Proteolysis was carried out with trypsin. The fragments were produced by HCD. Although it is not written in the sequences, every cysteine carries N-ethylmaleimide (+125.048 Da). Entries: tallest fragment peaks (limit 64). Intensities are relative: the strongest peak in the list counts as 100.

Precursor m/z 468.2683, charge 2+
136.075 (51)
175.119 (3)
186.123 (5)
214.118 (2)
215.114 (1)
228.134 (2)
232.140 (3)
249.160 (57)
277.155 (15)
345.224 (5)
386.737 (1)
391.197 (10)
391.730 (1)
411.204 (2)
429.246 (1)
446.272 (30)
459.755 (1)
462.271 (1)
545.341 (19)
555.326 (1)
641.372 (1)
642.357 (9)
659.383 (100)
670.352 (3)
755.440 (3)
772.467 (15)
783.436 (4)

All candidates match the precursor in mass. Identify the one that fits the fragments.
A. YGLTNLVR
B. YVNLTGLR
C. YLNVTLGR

Answer C: YLNVTLGR. b and y ions with a match: 3 for A, 5 for B and 10 for C.

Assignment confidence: very strong, 99%
Peak labels: 136.075 [Y immonium]; 175.119 [y1]; 186.123 [int NV-CO]; 214.118 [int NV]; 215.114 [y2-NH3]; 228.134 [int LN]; 232.140 [y2]; 249.160 [a2]; 277.155 [b2]; 345.224 [y3]; 386.737 [y7 2+]; 391.197 [b3]; 429.246 [y4-NH3]; 446.272 [y4]; 459.755 [prec-NH3 2+]; 545.341 [y5]; 641.372 [y6-H2O]; 642.357 [y6-NH3]; 659.383 [y6]; 755.440 [y7-NH3]; 772.467 [y7]